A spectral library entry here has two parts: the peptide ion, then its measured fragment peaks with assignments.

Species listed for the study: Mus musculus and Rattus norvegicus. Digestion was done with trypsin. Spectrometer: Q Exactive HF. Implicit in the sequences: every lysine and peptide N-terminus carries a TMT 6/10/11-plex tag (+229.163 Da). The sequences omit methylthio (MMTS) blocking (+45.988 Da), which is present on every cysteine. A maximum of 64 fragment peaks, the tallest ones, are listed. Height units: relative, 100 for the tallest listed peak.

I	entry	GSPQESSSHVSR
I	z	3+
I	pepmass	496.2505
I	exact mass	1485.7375
m/z (Th) | int | label
110.071 | 63 | imm H
175.118 | 21 | y1
209.138 | 14 | 
211.792 | 8 | 
222.143 | 16 | 
225.097 | 15 | int. SH
230.168 | 13 | cleaved tag
259.195 | 9 | a1
287.190 | 19 | b1
346.227 | 55 | a2
361.218 | 13 | y3
374.221 | 100 | b2
401.570 | 11 | 
488.300 | 42 | 
498.276 | 20 | y4
599.331 | 12 | b4
608.414 | 11 | 
632.887 | 11 | 
672.336 | 15 | y6
759.372 | 54 | y7
838.162 | 12 | 
888.414 | 15 | y8
Match probability: 0.99

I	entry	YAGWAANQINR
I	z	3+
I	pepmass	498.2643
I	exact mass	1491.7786
m/z (Th) | int | label
110.071 | 22 | 
112.086 | 7 | imm R-17
115.086 | 8 | 
120.080 | 7 | 
132.076 | 10 | 
132.080 | 7 | 
136.075 | 11 | imm Y
158.091 | 9 | y1-17
159.091 | 65 | imm W
170.059 | 6 | 
175.118 | 36 | y1
186.086 | 6 | int. AN
187.085 | 12 | 
188.159 | 6 | 
191.635 | 14 | 
192.643 | 6 | 
197.127 | 8 | 
212.102 | 11 | 
226.080 | 7 | 
230.169 | 82 | cleaved tag
243.107 | 12 | int. NQ
248.177 | 8 | 
255.107 | 9 | 
272.133 | 20 | y2-17
289.160 | 26 | y2
293.159 | 6 | 
297.106 | 7 | 
314.144 | 7 | int. ANQ
340.189 | 12 | 
365.180 | 8 | 
365.236 | 23 | a1
376.274 | 15 | 
382.262 | 6 | 
393.231 | 48 | b1
402.243 | 28 | y3
410.258 | 18 | 
436.272 | 12 | a2
464.268 | 41 | b2
473.325 | 20 | 
493.294 | 6 | a3
495.346 | 14 | 
512.290 | 12 | y4-18
513.277 | 5 | y4-17
521.289 | 100 | b3
523.340 | 19 | 
530.301 | 16 | y4
578.310 | 14 | 
590.310 | 13 | 
621.351 | 9 | 
627.317 | 23 | y5-17
644.343 | 49 | y5
649.346 | 22 | 
655.310 | 6 | 
679.372 | 33 | a4
698.354 | 15 | y6-17
707.367 | 59 | b4
715.381 | 38 | y6
734.434 | 12 | 
769.391 | 7 | y7-17
778.404 | 36 | b5
786.419 | 13 | y7
849.444 | 10 | b6
854.445 | 9 | 
951.495 | 7 | 
Match probability: 0.99

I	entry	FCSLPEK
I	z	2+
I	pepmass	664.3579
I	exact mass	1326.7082
m/z (Th) | int | label
120.080 | 10 | imm F
136.075 | 4 | 
155.117 | 2 | 
173.148 | 2 | 
175.118 | 2 | 
175.155 | 4 | 
186.152 | 8 | 
188.159 | 11 | 
190.085 | 1 | 
199.106 | 4 | int. PE-28
215.138 | 1 | 
218.148 | 1 | 
227.101 | 2 | int. PE
229.165 | 4 | 
229.185 | 2 | 
230.169 | 100 | cleaved tag
287.189 | 2 | 
288.201 | 4 | 
315.256 | 1 | 
333.188 | 2 | 
343.251 | 1 | 
349.241 | 18 | a1
359.209 | 2 | 
375.185 | 2 | 
376.273 | 24 | y1
377.236 | 25 | b1
400.274 | 2 | 
416.232 | 2 | 
430.247 | 3 | 
446.256 | 2 | 
473.322 | 1 | 
498.235 | 7 | a2
501.284 | 5 | 
503.263 | 4 | 
526.231 | 20 | b2
585.268 | 12 | a3
587.371 | 2 | 
595.252 | 5 | b3-18
602.368 | 48 | y3
603.328 | 2 | 
607.277 | 1 | 
613.264 | 24 | b3
614.367 | 5 | 
655.351 | 2 | precursor-18^2+
688.357 | 1 | 
698.351 | 10 | a4
708.336 | 5 | b4-18
713.437 | 2 | 
715.451 | 6 | y4
716.342 | 4 | 
726.347 | 25 | b4
749.365 | 4 | 
802.482 | 6 | y5
828.460 | 2 | 
918.408 | 2 | 
927.458 | 2 | 
951.479 | 11 | y6
952.446 | 5 | b6
1027.523 | 4 | 
1098.541 | 9 | 
1155.579 | 2 | 
1169.585 | 16 | 
1170.582 | 24 | 
1173.593 | 19 | 
Match probability: 0.99

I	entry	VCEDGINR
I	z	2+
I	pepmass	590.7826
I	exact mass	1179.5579
m/z (Th) | int | label
110.071 | 6 | 
112.086 | 5 | imm R-17
116.070 | 5 | 
120.080 | 4 | 
134.044 | 11 | 
136.075 | 6 | 
143.117 | 7 | 
158.092 | 8 | y1-17
173.149 | 5 | 
175.118 | 27 | y1
176.158 | 6 | 
181.060 | 2 | 
186.152 | 7 | 
188.159 | 10 | 
227.065 | 5 | 
230.169 | 100 | cleaved tag
245.076 | 16 | 
249.097 | 4 | 
255.107 | 5 | 
272.134 | 10 | y2-17
273.211 | 17 | 
279.046 | 4 | 
301.242 | 15 | a1
329.192 | 13 | 
329.236 | 14 | b1
345.195 | 6 | 
365.236 | 5 | 
376.274 | 14 | 
393.232 | 8 | 
459.265 | 34 | y4
473.325 | 4 | 
478.232 | 6 | b2
550.827 | 6 | 
556.292 | 2 | 
557.297 | 4 | 
557.673 | 5 | 
558.300 | 5 | 
558.350 | 5 | 
558.852 | 78 | 
579.281 | 4 | a3
582.271 | 7 | precursor-17^2+
601.378 | 11 | 
607.276 | 7 | b3
671.319 | 10 | 
672.322 | 14 | 
673.327 | 16 | 
695.419 | 5 | 
722.300 | 28 | b4
779.322 | 14 | b5
801.366 | 4 | 
802.369 | 9 | 
852.329 | 7 | y7
853.416 | 10 | 
892.406 | 6 | b6
915.393 | 2 | 
916.390 | 9 | 
917.395 | 25 | 
959.575 | 4 | 
961.579 | 4 | 
1006.437 | 5 | 
1022.433 | 6 | 
1023.436 | 12 | 
1023.570 | 4 | 
1025.443 | 8 | 
Match probability: 0.99